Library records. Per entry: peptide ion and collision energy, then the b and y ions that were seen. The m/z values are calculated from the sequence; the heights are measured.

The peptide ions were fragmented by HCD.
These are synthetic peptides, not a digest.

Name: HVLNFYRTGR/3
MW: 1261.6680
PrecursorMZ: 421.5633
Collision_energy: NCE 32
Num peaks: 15
175.119 7 y1+
232.140 2 y2+
237.135 18 b2+
326.680 1 y5++
333.188 7 y3+
350.219 2 b3+
400.214 4 y6++
457.236 12 y7++
464.262 5 b4+
513.778 100 y8++
563.312 84 y9++
611.330 3 b5+
652.353 1 y5+
799.421 1 y6+
913.464 2 y7+

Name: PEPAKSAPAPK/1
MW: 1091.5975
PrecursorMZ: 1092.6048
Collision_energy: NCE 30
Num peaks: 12
227.103 12 b2+
244.166 25 y2+
395.193 11 b4+
412.255 62 y4+
483.293 36 y5+
523.287 21 b5+
570.325 40 y6+
610.320 11 b6+
681.357 86 b7+
698.420 18 y7+
849.446 50 b9+
866.509 100 y9+

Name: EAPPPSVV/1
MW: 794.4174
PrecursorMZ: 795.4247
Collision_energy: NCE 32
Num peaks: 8
201.087 2 b2+
217.155 2 y2+
298.140 2 b3+
395.193 2 b4+
401.239 9 y4+
498.292 55 y5+
595.345 100 y6+
678.346 1 b7+

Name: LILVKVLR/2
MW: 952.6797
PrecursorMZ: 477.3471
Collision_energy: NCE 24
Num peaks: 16
175.119 5 y1+
227.175 48 b2+
258.187 2 y4++
288.203 3 y2+
307.721 2 y5++
340.259 22 b3+
364.263 100 y6++
387.271 11 y3+
420.805 27 y7++
439.328 6 b4+
515.366 37 y4+
614.435 40 y5+
666.491 2 b6+
727.519 78 y6+
779.575 2 b7+
840.603 3 y7+

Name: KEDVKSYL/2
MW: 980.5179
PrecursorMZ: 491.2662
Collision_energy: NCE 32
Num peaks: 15
132.102 63 y1+
258.145 42 b2+
295.165 68 y2+
373.172 42 b3+
382.197 21 y3+
425.719 47 b7++
427.219 16 y7++
472.240 84 b4+
510.292 84 y4+
600.335 79 b5+
609.361 58 y5+
687.367 42 b6+
724.388 63 y6+
850.430 21 b7+
853.430 100 y7+

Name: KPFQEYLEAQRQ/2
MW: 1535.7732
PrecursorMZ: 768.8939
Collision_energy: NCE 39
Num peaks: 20
147.076 24 y1+
226.155 54 b2+
303.178 24 y2+
373.223 15 b3+
431.236 20 y3+
501.282 2 b4+
502.273 74 y4+
630.325 6 b5+
631.316 67 y5+
695.859 5 b11++
704.846 9 y11++
744.400 64 y6+
793.388 5 b6+
906.472 4 b7+
907.463 100 y7+
1035.515 5 b8+
1036.506 99 y8+
1164.564 76 y9+
1311.633 56 y10+
1408.686 45 y11+

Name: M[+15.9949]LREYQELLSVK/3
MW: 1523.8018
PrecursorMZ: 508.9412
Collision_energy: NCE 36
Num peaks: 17
147.113 100 y1+
246.181 47 y2+
273.639 3 b4++
333.213 92 y3+
355.171 4 b5++
417.228 5 b3+
419.200 9 b6++
446.297 73 y4+
483.721 4 b7++
546.270 47 b4+
559.381 50 y5+
632.848 5 y10++
688.424 52 y6+
709.334 56 b5+
816.483 4 y7+
837.392 26 b6+
966.435 30 b7+